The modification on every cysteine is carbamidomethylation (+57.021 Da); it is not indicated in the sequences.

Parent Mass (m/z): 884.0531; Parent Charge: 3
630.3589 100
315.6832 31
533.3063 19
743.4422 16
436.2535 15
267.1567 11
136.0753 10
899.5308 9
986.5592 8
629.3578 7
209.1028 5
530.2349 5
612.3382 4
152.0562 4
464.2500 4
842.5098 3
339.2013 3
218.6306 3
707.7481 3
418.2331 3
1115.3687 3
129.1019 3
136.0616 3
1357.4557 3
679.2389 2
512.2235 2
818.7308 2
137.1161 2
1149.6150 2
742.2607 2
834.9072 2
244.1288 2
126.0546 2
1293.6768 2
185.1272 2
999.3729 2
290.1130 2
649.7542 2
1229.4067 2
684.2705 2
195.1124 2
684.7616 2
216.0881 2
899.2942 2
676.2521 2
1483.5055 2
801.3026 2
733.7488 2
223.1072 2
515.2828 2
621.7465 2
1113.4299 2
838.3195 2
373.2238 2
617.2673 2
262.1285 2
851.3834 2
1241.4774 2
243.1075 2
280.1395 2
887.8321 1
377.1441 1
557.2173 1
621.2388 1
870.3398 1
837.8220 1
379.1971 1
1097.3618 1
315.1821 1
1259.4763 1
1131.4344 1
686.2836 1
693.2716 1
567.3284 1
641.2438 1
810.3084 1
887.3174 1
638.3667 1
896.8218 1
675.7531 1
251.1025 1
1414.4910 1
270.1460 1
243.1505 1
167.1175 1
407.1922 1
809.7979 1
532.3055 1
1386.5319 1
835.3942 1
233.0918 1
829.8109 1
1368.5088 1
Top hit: HAASYSS(+79.97)DSENQGSYSGVIPPPPGR(+10.01)
Confidence in the match: leaning
Close rivals: HAASYS(+79.97)SDSENQGSYSGVIPPPPGR(+10.01) (doubtful)
Localization is not certain.
Protein: RalBP1-associated Eps domain-containing protein 1 (REPS1, Q96D71) | Position in protein: 112-136 | Taxon: Homo sapiens | Neutral mass: 2649.137 Da
Fragment annotation (best match): 630.36 -> y6, 315.68 -> y6^2, 533.31 -> y5, 743.44 -> y7, 436.25 -> y4, 267.16 -> y5^2, 136.08 -> immonium Y, 899.53 -> y9, 986.56 -> y10, 209.10 -> b2, 530.23 -> b5, 842.51 -> y8, 339.20 -> y3, 218.63 -> y4^2, 707.75 -> b13^2, 1115.37 -> b10, 1357.46 -> b12, 679.24 -> b12^2, 512.22 -> b5-H2O, 742.26 -> b14-H2O^2, 244.13 -> internal-SGV, 1293.68 -> y13, 185.13 -> y1, 1229.41 -> b11, 195.11 -> internal-PP, 899.29 -> b8, 1483.51 -> b14-H2O, 223.11 -> internal-SY-CO, 617.27 -> b6, 262.13 -> b3-H2O, 243.11 -> internal-NQ, 280.14 -> b3, 1097.36 -> b10-H2O, 1131.43 -> b11-H3PO4, 686.28 -> b7-H3PO4, 251.10 -> internal-SY, 1414.49 -> b13, 167.12 -> y1-H2O, 407.19 -> internal-YSGV, 233.09 -> internal-SY-H2O

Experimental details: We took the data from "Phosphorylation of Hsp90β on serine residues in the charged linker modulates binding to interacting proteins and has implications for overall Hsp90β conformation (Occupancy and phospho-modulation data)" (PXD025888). Origin (species): Homo sapiens. Spectra were acquired on Orbitrap Fusion.